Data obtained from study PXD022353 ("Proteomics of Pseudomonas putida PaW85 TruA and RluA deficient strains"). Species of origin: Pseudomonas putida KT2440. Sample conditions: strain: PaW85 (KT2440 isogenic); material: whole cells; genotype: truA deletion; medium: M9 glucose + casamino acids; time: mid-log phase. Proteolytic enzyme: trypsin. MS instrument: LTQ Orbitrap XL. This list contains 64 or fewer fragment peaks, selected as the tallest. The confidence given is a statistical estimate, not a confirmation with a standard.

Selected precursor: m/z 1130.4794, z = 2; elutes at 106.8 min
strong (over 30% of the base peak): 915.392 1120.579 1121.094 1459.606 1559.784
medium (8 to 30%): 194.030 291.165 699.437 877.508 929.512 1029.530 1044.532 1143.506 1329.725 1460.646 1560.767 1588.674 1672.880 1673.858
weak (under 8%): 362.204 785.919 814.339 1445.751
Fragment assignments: 291.165 = y3 +SGK; 362.204 = y4 +A; 814.339 = y7 +C[+57.0215]YE; 915.392 = y8 +T; 1143.506 = y10 +DI; 1459.606 = y13 +GC[+57.0215]V; 1588.674 = y14 +E
Best candidate: AAEASNQEGC[+57.0215]VDITC[+57.0215]YEASGK
Confidence: 90%
Molecular formula: C90H142N26O38S2; Error: +1.0 ppm; Matched intensity: 30%; Bonds covered: 7 of 20; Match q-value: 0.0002; Order not shown by the fragments: A1-Q7, G9-V11, D12-I13, C15-E17, S19-K21